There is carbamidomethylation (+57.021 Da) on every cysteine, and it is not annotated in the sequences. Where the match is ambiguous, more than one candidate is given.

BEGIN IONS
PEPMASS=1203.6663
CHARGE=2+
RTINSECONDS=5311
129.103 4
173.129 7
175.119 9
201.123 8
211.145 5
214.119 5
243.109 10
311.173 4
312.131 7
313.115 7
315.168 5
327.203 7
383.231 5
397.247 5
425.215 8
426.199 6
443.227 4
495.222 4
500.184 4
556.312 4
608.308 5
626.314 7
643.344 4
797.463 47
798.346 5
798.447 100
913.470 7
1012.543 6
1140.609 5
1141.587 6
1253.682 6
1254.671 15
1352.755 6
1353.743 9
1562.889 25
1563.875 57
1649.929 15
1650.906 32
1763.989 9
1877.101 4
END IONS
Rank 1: TVNQSLLSPLVLEVDPN[Deamidated]IQAVR
Posterior probability: 55%
Competing matches: TVNQSLLSPLVLEVDPNIQ[Deamidated]AVR (prob. 40%)
Taxon: Homo sapiens
Ion assignments under the best match: 798.447: y7+; 1563.875: y14+; 1650.906: y15+; 1254.671: y11+; 243.109: int(NQ); 1353.743: y12+; 1763.989: y16+; 175.119: y1+; 425.215: b4-H2O+; 201.123: b2+; 173.129: a2+; 913.470: y8+; 626.314: b6-NH3+; 426.199: b4-NH3+; 1012.543: y9+; 1141.587: y10+; 214.119: int(VN); 397.247: int(SPLV); 211.145: int(PL); 315.168: b3+; 443.227: b4+; 643.344: b6+

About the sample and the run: Species: Homo sapiens. The sample: clinical group: histologically normal; time: fetal; material: liver; extract: basic reversed-phase peptide fractionation; method: basic reversed-phase fractionation, LTQ Orbitrap Elite; fraction: 14. For these spectra the fragmentation method was HCD.